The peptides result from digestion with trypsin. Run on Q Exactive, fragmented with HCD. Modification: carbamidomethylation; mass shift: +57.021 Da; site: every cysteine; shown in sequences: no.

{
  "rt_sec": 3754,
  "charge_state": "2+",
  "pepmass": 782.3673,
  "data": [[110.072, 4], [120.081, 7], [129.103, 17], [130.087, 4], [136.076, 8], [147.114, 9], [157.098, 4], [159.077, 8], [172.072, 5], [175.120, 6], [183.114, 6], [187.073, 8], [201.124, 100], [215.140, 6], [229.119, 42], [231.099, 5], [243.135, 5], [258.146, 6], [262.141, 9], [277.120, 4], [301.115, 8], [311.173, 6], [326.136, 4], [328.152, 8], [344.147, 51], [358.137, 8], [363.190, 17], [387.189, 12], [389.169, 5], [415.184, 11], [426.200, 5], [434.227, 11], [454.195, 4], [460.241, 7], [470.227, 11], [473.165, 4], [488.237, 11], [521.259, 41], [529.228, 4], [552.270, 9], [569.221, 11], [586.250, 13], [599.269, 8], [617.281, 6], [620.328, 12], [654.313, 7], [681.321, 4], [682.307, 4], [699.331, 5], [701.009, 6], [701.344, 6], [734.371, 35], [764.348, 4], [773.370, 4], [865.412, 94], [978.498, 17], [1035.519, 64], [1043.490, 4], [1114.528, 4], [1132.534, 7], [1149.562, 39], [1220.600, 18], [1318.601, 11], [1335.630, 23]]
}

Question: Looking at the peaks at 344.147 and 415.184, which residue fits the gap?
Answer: Measured gap 71.037 versus residue mass 71.037: a match to alanine (A).

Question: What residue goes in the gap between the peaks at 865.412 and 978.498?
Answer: The gap comes to 113.086. The residue that fits is leucine or isoleucine (L/I), residue mass 113.084.

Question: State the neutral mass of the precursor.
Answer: In daltons, 1562.720, from (m/z − 1.00728) × 2.

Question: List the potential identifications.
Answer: DIDANGIMNVSATDK
Probability: 0.90

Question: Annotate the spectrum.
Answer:
147.114 → y1
262.141 → y2
363.190 → y3
434.227 → y4
521.259 → y5
620.328 → y6
734.371 → y7
865.412 → y8
978.498 → y9
1035.519 → y10
1149.562 → y11
1220.600 → y12
1335.630 → y13
229.119 → b2
344.147 → b3
415.184 → b4
529.228 → b5
586.250 → b6
699.331 → b7
1043.490 → b10
129.103 → y1-H2O
130.087 → y1-NH3
1132.534 → y11-NH3
1318.601 → y13-NH3
326.136 → b3-H2O
569.221 → b6-NH3
681.321 → b7-H2O
682.307 → b7-NH3
201.124 → a2
387.189 → a4
773.370 → parent-H2O++
159.077 → int SA
172.072 → int NG
187.073 → int DA
258.146 → int VSA
301.115 → int DAN
358.137 → int DANG